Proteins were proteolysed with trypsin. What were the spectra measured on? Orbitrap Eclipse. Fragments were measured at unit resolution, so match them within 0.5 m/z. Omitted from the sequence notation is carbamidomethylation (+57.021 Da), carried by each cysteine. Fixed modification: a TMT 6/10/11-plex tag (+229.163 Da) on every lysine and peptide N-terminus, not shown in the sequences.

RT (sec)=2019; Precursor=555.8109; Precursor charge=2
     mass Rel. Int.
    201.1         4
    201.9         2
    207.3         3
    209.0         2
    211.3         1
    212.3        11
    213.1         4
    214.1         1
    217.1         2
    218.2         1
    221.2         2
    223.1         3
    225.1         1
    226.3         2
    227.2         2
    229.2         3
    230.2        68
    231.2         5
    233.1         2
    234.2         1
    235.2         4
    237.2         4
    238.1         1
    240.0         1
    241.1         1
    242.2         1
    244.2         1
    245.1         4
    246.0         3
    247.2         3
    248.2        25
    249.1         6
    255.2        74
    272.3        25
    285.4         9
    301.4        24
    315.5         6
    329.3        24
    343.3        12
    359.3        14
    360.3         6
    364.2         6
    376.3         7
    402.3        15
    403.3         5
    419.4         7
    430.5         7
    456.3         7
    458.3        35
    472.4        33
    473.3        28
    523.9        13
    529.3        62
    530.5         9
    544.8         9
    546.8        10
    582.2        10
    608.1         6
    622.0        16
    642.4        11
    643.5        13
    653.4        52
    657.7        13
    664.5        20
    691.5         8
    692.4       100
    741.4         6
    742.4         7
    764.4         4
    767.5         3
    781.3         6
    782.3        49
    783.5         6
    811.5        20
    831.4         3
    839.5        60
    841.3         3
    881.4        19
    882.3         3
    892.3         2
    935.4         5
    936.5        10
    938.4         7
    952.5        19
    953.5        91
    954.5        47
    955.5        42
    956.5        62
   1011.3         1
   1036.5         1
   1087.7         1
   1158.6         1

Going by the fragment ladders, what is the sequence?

Precursor neutral mass is 1109.607 Da (m/z 555.8109, charge state 2+).

Take water plus a proton (19.018) as the start and read the y series from the C-terminus:
y2 272.3: +253.3 = perhaps P + R (order unknown)
y3 419.4: +147.1 = F
y4 582.2: +162.8 = Y
y5 653.4: +71.2 = A
y6 782.3: +128.9 = E
Step from the last y ion to MH+: 328.3 = V with the terminal +229.16

In the b series, reading runs from the N-terminus and begins at a proton (1.007):
b1 329.3: +328.3 = V with the terminal +229.16
b2 458.3: +129.0 = E
b3 529.3: +71.0 = A
b4 692.4: +163.1 = Y
b5 839.5: +147.1 = F
b6 936.5: +97.0 = P
From the end of the b ladder to the whole peptide (MH+, less water): 156.1 = R

Calculated mass 1109.607 Da; matched peptide VEAYFPR.

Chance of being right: 99%
Peak identities: 272.3 -> y2+; 419.4 -> y3+; 582.2 -> y4+; 653.4 -> y5+; 782.3 -> y6+; 329.3 -> b1+; 458.3 -> b2+; 529.3 -> b3+; 692.4 -> b4+; 839.5 -> b5+; 936.5 -> b6+; 255.2 -> y2-NH3+; 402.3 -> y3-NH3+; 764.4 -> y6-H2O+; 301.4 -> a1+; 811.5 -> a5+; 546.8 -> precursor-H2O++; 403.3 -> y3-NH3+ isotope; 783.5 -> y6+ isotope